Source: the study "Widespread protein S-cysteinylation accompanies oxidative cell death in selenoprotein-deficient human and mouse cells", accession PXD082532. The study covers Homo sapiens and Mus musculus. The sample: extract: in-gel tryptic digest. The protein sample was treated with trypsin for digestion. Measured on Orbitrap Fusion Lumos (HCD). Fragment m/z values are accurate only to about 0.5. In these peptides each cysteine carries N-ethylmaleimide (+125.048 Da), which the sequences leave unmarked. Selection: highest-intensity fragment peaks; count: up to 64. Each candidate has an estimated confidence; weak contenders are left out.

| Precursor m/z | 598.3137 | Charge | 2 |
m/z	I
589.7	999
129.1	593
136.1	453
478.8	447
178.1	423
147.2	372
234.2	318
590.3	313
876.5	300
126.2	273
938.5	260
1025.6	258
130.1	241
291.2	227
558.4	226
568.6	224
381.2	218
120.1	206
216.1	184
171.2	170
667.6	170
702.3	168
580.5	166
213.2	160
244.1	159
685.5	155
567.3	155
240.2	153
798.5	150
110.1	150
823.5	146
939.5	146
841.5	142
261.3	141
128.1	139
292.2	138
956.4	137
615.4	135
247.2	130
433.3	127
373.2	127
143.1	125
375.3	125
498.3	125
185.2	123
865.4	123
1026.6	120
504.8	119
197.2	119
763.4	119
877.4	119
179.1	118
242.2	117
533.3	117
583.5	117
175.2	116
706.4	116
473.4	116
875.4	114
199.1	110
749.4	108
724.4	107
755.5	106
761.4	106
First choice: [+42.0106]-KSDVETIFSK (prob. 85%)
PTMs: acetylation on the N-terminus; Chemical formula: C53H86N12O19; Share of listed intensity explained: 38%; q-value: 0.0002
Fragment ions: 589.7 = parent-H2O++, 129.1 = y1-H2O+, 147.2 = y1+, 234.2 = y2+, 938.5 = y8+, 1025.6 = y9+, 381.2 = y3+, 120.1 = immonium F, 171.2 = b1+, 702.3 = b6+, 240.2 = b2-H2O+, 798.5 = b7-NH3+, 823.5 = y7+, 939.5 = y8+ isotope, 373.2 = b3+, 143.1 = a1+, 1026.6 = y9+ isotope, 706.4 = y6-H2O+, 724.4 = y6+